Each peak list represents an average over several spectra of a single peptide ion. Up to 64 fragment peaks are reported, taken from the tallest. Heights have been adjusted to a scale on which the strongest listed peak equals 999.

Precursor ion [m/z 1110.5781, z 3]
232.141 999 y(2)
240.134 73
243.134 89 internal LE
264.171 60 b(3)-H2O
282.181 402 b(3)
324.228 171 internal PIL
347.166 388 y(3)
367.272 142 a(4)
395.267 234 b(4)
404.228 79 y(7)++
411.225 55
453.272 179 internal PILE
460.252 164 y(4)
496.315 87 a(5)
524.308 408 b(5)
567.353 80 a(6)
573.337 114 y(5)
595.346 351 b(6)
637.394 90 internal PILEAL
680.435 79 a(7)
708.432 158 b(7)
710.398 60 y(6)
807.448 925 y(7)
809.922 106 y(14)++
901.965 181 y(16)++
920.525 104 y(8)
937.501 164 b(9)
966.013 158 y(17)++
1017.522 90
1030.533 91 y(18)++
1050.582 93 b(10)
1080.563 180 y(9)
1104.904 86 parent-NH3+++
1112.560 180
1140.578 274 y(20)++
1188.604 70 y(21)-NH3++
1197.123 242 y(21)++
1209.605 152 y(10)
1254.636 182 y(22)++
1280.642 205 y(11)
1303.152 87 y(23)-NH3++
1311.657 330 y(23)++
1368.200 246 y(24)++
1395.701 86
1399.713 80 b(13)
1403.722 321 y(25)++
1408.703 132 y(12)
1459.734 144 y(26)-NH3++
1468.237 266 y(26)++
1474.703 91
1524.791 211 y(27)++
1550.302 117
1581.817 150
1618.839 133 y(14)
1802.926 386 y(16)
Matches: {"APILEALNDLGYEKPSPIQAEC[Carbamidomethyl]IPHLLN[Deamidated]GR": "99%"}
Bonds covered: 23 of 29 | Protein: ATP-dependent RNA helicase DeaD (deaD, P0A9P6) | Order not shown by the fragments: A1-I3, G11-Y12, P15-S16, P17-I18, G29-R30

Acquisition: Species sampled: Escherichia coli. Spectra were acquired by HCD fragmentation.